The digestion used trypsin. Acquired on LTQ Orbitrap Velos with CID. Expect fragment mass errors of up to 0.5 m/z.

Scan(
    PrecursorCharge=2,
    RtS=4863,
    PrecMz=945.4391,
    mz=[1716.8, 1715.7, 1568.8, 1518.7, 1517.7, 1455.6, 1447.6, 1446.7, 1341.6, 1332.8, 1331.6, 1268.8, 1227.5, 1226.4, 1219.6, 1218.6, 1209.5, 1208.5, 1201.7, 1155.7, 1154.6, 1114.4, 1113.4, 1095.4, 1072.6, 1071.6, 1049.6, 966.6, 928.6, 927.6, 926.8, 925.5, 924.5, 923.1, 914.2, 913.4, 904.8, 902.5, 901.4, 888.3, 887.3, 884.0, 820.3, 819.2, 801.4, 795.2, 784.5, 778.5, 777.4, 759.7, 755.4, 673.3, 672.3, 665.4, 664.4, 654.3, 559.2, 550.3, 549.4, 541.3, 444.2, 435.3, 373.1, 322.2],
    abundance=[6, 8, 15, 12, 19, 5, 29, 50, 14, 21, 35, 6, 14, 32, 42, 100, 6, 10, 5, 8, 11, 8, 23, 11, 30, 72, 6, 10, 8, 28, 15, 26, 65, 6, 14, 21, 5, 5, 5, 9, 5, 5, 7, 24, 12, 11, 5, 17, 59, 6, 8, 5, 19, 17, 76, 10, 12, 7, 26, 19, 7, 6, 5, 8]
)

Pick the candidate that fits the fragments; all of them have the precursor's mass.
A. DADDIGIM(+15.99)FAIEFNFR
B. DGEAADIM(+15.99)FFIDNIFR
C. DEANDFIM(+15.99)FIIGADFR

Pick B, DGEAADIM(+15.99)FFIDNIFR. The b and y ions that match come to 5 for A, 26 for B and 5 for C.

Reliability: 0.99
Fragment assignments:
  322.2 y2
  373.1 b4
  435.3 y3
  444.2 b5
  541.3 b6-H2O
  549.4 y4
  550.3 y4 isotope
  559.2 b6
  654.3 b7-H2O
  664.4 y5
  665.4 y5 isotope
  672.3 b7
  673.3 b7 isotope
  777.4 y6
  778.5 y6 isotope
  795.2 y13++
  801.4 b8-H2O
  819.2 b8
  820.3 b8 isotope
  888.3 y15++
  924.5 y7
  925.5 y7 isotope
  1071.6 y8
  1072.6 y8 isotope
  1095.4 b10-H2O
  1113.4 b10
  1114.4 b10 isotope
  1208.5 b11-H2O
  1209.5 b11-H2O isotope
  1218.6 y9
  1219.6 y9 isotope
  1226.4 b11
  1227.5 b11 isotope
  1331.6 y10
  1332.8 y10 isotope
  1341.6 b12
  1446.7 y11
  1447.6 y11 isotope
  1455.6 b13
  1517.7 y12
  1518.7 y12 isotope
  1568.8 b14
  1715.7 b15
  1716.8 b15 isotope